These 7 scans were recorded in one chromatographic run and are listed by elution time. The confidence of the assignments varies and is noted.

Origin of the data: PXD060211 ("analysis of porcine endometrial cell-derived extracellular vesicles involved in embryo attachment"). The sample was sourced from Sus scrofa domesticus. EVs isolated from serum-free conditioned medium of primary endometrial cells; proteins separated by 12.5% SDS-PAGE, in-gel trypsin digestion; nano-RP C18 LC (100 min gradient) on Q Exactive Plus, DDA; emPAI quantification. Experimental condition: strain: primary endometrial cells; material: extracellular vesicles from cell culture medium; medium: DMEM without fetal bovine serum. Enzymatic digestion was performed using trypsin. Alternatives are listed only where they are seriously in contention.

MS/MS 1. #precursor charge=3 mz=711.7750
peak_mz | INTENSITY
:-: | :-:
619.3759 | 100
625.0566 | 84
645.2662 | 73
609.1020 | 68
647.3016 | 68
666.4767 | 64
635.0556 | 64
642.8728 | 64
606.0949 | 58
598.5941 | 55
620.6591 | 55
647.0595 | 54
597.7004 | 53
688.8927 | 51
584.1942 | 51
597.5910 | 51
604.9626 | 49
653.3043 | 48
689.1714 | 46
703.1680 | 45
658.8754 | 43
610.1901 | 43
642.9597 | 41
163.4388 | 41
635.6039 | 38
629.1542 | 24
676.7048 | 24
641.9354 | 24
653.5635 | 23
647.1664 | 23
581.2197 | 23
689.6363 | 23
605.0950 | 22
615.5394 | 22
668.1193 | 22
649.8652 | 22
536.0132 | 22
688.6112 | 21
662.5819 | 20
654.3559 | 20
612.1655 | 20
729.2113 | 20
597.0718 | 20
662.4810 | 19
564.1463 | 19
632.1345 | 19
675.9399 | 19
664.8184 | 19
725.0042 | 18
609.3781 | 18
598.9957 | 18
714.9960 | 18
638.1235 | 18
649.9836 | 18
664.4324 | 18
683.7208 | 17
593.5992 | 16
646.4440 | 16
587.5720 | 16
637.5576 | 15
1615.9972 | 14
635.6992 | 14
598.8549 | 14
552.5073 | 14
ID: unknown
Observed mass: 2132.303 Da

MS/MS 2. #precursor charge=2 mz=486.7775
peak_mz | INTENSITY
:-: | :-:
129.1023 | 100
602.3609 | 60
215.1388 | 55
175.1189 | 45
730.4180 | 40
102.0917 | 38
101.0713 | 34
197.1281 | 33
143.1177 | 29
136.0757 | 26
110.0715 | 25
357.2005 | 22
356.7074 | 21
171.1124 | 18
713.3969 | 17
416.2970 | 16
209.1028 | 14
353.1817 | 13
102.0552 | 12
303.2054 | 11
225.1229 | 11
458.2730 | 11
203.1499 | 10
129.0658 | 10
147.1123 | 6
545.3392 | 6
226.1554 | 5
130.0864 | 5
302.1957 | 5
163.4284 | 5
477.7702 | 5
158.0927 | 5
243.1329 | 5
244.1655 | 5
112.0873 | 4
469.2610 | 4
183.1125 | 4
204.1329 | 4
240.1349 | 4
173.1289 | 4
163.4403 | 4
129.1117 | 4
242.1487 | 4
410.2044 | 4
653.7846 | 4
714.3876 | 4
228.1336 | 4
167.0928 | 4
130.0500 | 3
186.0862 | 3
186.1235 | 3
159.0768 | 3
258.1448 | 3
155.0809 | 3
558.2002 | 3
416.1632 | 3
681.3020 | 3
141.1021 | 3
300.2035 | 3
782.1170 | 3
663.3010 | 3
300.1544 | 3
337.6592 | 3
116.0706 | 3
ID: ELQGEIKR
Est. probability: 85%
Alternatives: none
Matched intensity: 47%
Observed mass: 971.540 Da
Annotation: 101.0713 is immonium Q, 102.0552 is a1, 112.0873 is immonium R-NH3, 129.1117 is immonium R, 158.0927 is y1-NH3, 175.1189 is y1, 186.0862 is int. QG, 215.1388 is a2, 225.1229 is b2-H2O, 242.1487 is int. LQ, 243.1329 is b2, 300.1544 is int. GEI, 353.1817 is b3-H2O, 356.7074 is y6-H2O^2, 357.2005 is y6-NH3^2, 410.2044 is b4-H2O, 416.2970 is y3, 477.7702 is parent-H2O^2, 545.3392 is y4, 602.3609 is y5, 713.3969 is y6-NH3, 730.4180 is y6

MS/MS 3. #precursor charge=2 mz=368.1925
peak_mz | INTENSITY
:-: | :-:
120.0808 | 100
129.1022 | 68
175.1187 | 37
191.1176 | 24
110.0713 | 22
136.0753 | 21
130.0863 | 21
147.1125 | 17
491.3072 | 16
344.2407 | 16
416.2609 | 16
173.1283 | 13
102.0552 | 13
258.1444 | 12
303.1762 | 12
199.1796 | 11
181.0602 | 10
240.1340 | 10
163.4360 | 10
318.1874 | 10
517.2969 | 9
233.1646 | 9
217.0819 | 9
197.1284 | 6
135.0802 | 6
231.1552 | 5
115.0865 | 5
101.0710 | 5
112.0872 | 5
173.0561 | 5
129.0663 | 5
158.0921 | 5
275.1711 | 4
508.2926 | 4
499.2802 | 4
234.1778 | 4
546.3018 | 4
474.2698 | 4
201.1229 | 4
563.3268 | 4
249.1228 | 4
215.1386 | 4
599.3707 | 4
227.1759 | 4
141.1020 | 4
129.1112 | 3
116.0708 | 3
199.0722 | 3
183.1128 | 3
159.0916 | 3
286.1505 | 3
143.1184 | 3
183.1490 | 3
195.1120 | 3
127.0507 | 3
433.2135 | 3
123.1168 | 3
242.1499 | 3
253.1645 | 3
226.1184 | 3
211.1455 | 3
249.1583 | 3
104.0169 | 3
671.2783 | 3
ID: no confident match
Observed mass: 734.370 Da

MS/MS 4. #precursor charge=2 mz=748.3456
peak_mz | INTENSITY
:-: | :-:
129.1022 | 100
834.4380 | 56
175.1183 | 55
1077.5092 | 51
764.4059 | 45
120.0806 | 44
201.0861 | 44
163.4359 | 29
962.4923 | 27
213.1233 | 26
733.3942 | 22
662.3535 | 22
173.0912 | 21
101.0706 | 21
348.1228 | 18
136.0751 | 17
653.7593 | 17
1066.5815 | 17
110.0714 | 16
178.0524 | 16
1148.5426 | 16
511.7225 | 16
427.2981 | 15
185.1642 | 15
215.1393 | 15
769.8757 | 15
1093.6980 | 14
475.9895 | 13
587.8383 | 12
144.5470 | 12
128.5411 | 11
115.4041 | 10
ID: AEM[Oxidation]ADQTASWLTR
Est. probability: 98%
Alternatives: none
Matched intensity: 43%
Observed mass: 1494.677 Da
Annotation: 101.0706 is immonium Q, 173.0912 is a2, 175.1183 is y1, 201.0861 is b2, 348.1228 is b3, 662.3535 is y5, 733.3942 is y6, 834.4380 is y7, 962.4923 is y8, 1077.5092 is y9, 1148.5426 is y10

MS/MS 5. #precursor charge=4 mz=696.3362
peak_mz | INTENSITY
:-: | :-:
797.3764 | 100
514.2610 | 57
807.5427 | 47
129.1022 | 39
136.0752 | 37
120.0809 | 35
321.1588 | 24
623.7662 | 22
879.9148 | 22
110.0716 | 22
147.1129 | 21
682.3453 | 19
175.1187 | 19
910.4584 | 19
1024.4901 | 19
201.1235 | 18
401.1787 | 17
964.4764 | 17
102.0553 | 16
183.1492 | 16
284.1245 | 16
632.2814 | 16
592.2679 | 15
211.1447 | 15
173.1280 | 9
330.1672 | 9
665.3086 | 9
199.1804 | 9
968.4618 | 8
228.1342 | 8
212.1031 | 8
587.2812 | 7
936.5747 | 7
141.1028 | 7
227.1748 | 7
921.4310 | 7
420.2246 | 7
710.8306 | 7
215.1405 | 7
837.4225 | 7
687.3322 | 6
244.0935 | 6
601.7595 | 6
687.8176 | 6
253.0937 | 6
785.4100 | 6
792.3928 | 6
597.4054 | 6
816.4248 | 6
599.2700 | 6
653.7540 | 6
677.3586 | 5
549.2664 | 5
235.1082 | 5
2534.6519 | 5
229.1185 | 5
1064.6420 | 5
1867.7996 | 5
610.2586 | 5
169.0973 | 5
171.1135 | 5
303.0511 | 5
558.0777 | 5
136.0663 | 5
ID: RDELPADLNPLEHDFVEDKEVC[+71.0371]K
Est. probability: 90%
Alternatives: none
Observed mass: 2781.316 Da
Annotation: 102.0553 is immonium E, 110.0716 is immonium H, 120.0809 is immonium F, 129.1022 is y1-H2O, 141.1028 is int. PA-CO, 147.1129 is y1, 169.0973 is int. PA, 183.1492 is int. LP-CO, 201.1235 is int. DL-CO, 211.1447 is int. LP, 212.1031 is int. NP, 228.1342 is int. LN, 229.1185 is int. DL, 253.0937 is int. HD, 284.1245 is int. PAD, 321.1588 is y2, 401.1787 is b3, 420.2246 is y3, 514.2610 is b4, 549.2664 is y4, 592.2679 is int. PLEHD, 677.3586 is y5, 682.3453 is b6, 792.3928 is y6, 797.3764 is b7, 879.9148 is y14^2, 910.4584 is b8, 921.4310 is y7, 1024.4901 is b9

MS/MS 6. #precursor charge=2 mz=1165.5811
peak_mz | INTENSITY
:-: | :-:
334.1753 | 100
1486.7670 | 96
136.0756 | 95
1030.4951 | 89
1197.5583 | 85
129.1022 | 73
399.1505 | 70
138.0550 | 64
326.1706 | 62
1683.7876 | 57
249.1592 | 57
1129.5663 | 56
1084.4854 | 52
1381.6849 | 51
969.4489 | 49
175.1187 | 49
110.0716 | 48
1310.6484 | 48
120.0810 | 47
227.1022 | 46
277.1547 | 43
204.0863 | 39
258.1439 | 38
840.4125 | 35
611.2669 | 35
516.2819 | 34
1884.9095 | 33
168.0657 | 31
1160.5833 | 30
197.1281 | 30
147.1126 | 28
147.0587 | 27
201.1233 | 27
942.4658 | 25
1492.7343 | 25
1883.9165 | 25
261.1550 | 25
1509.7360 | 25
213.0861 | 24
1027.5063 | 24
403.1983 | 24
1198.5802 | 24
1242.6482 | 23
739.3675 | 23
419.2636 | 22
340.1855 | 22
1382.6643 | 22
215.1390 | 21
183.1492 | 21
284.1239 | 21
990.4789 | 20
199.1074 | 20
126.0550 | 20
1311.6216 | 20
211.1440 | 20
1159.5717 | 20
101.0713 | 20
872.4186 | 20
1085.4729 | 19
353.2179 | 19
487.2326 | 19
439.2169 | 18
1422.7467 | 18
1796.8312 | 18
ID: LYGISLC[+71.0371]QAILDETKGDYEK
Est. probability: 90%
Alternatives: none
Observed mass: 2329.148 Da
Annotation: 101.0713 is immonium Q, 129.1022 is y1-H2O, 136.0756 is immonium Y, 147.1126 is y1, 201.1233 is int. IS, 249.1592 is a2, 258.1439 is y2-H2O, 277.1547 is b2, 334.1753 is b3, 439.2169 is y3, 487.2326 is int. LC[+71.0371]QA, 516.2819 is b5-H2O, 611.2669 is y5, 739.3675 is y6, 840.4125 is y7, 942.4658 is y16^2, 969.4489 is y8, 990.4789 is y17-NH3^2, 1027.5063 is y18^2, 1084.4854 is y9, 1197.5583 is y10, 1310.6484 is y11, 1381.6849 is y12, 1492.7343 is y13-NH3, 1509.7360 is y13, 1683.7876 is y14, 1883.9165 is y16, 1884.9095 is y16 13C

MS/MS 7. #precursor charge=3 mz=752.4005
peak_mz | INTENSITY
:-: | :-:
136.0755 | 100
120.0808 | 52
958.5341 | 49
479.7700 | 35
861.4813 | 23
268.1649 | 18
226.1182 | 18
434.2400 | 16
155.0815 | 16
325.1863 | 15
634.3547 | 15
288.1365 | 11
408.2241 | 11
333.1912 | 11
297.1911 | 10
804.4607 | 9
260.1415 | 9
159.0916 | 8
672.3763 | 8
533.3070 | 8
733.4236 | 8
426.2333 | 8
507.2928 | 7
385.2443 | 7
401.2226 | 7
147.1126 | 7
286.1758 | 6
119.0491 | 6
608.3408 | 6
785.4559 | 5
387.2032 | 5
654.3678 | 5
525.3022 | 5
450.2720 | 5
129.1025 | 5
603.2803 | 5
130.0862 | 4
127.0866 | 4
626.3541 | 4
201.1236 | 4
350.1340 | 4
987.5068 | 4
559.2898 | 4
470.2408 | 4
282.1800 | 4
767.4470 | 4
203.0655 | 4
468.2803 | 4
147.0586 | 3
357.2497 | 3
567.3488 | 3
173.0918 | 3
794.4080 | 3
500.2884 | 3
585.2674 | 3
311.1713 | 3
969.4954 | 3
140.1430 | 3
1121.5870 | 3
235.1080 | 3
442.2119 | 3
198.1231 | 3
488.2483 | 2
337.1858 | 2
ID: ATLVC[+71.0371]LISDFYPGAVTVTWK
Est. probability: 90%
Alternatives: none
Observed mass: 2254.180 Da
Annotation: 120.0808 is immonium F, 129.1025 is y1-H2O, 130.0862 is y1-NH3, 136.0755 is immonium Y, 147.1126 is y1, 155.0815 is b2-H2O, 159.0916 is immonium W, 173.0918 is b2, 201.1236 is int. IS, 203.0655 is int. SD, 226.1182 is int. PGA, 260.1415 is int. C[+71.0371]L-CO, 268.1649 is b3-H2O, 286.1758 is b3, 288.1365 is int. C[+71.0371]L, 325.1863 is int. PGAV, 333.1912 is y2, 350.1340 is int. SDF, 357.2497 is a4, 385.2443 is b4, 387.2032 is int. LVC[+71.0371], 401.2226 is int. C[+71.0371]LI, 426.2333 is int. PGAVT, 434.2400 is y3, 479.7700 is y9^2, 488.2483 is int. TVTW, 500.2884 is int. LVC[+71.0371]L, 525.3022 is int. PGAVTV, 533.3070 is y4, 559.2898 is b5, 634.3547 is y5, 654.3678 is b6-H2O, 672.3763 is b6, 733.4236 is y6, 767.4470 is b7-H2O, 785.4559 is b7, 804.4607 is y7, 861.4813 is y8, 958.5341 is y9, 1121.5870 is y10